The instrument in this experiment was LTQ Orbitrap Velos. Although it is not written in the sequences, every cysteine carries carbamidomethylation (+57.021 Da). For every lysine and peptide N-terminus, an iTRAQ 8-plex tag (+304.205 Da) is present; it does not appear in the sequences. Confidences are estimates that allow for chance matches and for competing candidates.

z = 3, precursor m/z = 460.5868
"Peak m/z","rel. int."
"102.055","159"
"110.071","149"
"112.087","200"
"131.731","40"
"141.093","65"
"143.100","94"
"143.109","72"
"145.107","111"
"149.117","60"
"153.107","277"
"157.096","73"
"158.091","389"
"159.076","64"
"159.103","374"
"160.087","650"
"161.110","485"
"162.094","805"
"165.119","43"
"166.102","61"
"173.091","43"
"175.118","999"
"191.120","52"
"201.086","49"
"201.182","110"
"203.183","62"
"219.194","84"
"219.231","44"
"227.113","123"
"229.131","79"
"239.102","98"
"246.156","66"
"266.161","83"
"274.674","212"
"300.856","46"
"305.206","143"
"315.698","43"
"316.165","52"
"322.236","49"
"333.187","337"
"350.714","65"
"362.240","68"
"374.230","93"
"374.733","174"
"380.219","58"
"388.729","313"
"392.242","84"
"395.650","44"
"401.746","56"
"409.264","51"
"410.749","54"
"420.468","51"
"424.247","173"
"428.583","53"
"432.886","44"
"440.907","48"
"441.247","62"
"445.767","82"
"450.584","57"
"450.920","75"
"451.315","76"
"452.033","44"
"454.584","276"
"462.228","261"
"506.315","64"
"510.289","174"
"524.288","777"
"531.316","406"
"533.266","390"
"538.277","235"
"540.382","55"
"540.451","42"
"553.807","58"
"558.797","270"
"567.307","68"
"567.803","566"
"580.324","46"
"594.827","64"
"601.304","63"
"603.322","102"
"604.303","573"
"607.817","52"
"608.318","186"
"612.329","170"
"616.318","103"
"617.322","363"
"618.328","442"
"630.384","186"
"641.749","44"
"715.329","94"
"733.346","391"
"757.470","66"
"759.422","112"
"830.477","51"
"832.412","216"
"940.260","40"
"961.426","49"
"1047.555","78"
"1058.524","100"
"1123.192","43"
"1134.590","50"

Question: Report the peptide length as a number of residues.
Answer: It contains 10 residues.

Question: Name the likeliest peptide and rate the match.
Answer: SRVEAAESAR (confident)

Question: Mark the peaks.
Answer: 102.055 imm(E) | 112.087 imm(R-17) | 158.091 y1-17 | 159.076 int(SA) | 173.091 int(EA-28) | 175.118 y1 | 201.086 int(EA) | 229.131 y2-17 | 246.156 y2 | 266.161 b2-17(2+) | 274.674 b2(2+) | 305.206 intact tag | 315.698 b3-17(2+) | 333.187 y3 | 380.219 b4-17(2+) | 388.729 b4(2+) | 392.242 b1 | 424.247 b5(2+) | 454.584 p-18(3+) | 462.228 y4 | 524.288 b7(2+) | 531.316 b2-17 | 533.266 y5 | 558.797 b8-18(2+) | 567.803 b8(2+) | 603.322 b9(2+) | 604.303 y6 | 630.384 b3-17 | 715.329 y7-18 | 733.346 y7 | 759.422 b4-17 | 832.412 y8 | 1134.590 b8